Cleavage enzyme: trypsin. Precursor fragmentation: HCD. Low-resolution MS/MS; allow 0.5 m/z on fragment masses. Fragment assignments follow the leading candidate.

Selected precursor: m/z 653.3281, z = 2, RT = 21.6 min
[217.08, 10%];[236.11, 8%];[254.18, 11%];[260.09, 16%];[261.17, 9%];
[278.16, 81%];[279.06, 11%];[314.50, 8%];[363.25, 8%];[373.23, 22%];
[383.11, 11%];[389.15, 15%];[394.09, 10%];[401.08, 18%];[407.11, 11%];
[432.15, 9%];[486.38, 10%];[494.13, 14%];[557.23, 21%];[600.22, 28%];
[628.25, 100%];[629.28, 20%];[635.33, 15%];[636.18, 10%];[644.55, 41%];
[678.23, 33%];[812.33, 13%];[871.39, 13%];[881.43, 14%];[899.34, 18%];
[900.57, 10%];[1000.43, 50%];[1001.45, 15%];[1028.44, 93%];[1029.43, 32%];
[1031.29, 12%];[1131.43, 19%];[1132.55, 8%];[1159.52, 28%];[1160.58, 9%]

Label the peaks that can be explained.
- 260.09: y2-H2O+
- 278.16: y2+
- 363.25: b7++
- 373.23: b3+
- 389.15: y3-H2O+
- 407.11: y3+
- 494.13: y4+
- 557.23: b5+
- 628.25: b6+
- 629.28: b6+ M+1
- 644.55: parent-H2O++
- 678.23: y6+
- 812.33: b8+
- 871.39: a9+
- 881.43: b9-H2O+
- 899.34: b9+
- 1000.43: a10+
- 1028.44: b10+
- 1029.43: b10+ M+1
- 1131.43: y11-H2O+ or a11+
- 1159.52: b11+
- 1160.58: b11+ M+1

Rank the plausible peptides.
#1 RSEIAAPSSEMK	high, 99%

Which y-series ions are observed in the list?
y2, y3, y4 and y6.